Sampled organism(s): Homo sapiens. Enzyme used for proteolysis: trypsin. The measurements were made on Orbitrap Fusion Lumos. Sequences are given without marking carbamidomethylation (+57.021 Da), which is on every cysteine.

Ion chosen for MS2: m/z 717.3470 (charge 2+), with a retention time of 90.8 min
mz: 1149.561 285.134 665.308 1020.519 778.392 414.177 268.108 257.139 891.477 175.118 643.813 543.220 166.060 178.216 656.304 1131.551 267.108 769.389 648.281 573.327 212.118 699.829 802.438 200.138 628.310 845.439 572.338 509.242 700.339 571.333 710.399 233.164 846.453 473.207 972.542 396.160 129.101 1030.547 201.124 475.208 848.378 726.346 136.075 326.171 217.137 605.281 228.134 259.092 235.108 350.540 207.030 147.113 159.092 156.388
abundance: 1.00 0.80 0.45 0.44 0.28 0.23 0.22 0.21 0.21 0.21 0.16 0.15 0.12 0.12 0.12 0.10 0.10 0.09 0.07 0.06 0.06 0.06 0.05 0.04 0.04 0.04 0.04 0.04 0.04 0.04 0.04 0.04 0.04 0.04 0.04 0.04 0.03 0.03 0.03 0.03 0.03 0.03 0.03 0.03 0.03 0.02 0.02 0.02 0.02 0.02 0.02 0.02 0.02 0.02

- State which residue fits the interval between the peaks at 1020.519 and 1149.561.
  The residue matching the gap of 129.042 is glutamate (E), residue mass 129.043.

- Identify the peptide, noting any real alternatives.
  FHEEILPMFDR [secure, 99%]

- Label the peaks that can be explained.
  y9 = 1149.561, b2 = 285.134, y5 = 665.308, y8 = 1020.519, y6 = 778.392, b3 = 414.177, a2 = 257.139, y7 = 891.477, y1 = 175.118, y10++ = 643.813, b4 = 543.220, b5 = 656.304, y9-H2O = 1131.551, HE internal = 267.108, b6 = 769.389, y5-NH3 = 648.281, a5 = 628.310, EE internal = 259.092

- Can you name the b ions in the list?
  b2, b3, b4, b5 and b6.

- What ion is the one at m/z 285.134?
  m/z 285.134: b2, the first 2 residues (FH), charge 1+.